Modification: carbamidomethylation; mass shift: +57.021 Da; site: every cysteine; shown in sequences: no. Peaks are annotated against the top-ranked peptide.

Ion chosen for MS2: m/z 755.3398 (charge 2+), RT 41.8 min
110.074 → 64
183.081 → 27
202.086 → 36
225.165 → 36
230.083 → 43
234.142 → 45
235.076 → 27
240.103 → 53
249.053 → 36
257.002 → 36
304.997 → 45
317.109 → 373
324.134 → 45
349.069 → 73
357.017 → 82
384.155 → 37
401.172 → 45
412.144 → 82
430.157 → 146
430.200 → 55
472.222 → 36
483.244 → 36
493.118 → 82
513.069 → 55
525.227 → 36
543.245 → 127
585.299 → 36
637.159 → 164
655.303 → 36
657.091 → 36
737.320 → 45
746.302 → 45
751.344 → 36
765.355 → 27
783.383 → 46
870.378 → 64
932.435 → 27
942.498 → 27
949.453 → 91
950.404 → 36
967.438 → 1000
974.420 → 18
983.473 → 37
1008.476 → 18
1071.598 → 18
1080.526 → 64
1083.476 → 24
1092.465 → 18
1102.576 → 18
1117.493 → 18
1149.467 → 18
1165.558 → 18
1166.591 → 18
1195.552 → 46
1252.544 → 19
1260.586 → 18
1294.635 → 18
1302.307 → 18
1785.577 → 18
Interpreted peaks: 234.14 y2; 317.11 int SGGD; 412.14 b5-H2O; 430.16 b5; 525.23 b6-H2O; 543.25 b6; 655.30 y13++; 765.36 y7-H2O; 870.38 y8; 950.40 y9-NH3; 967.44 y9; 1080.53 y10; 1195.55 y11
ID: [+42.0106]-ASGGDLPSGFTDESK, 0.90
Modified residues: acetylation on the N-terminus
Chemical formula: C63H96N16O27
Calculated mass: 1508.6631 Da
Bonds covered: 6 of 14
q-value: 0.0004
Order taken from the database: A1-S2, S8-E13, S14-K15

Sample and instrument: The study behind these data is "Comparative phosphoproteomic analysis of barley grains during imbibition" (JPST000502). Embryos from imbibed half-grains were extracted in 8 M urea, digested with Lys-C and trypsin, and SDB-XC desalted. Phosphopeptides were enriched by HAMMOC titania tips and analysed by LC-MS/MS on a TripleTOF 5600. Sample conditions: organism: Hordeum vulgare; strain: Golden Promise; material: embryo; extract: phosphopeptide enrichment (HAMMOC, titania). The proteins were cleaved with trypsin. The instrument in this experiment was TripleTOF 5600.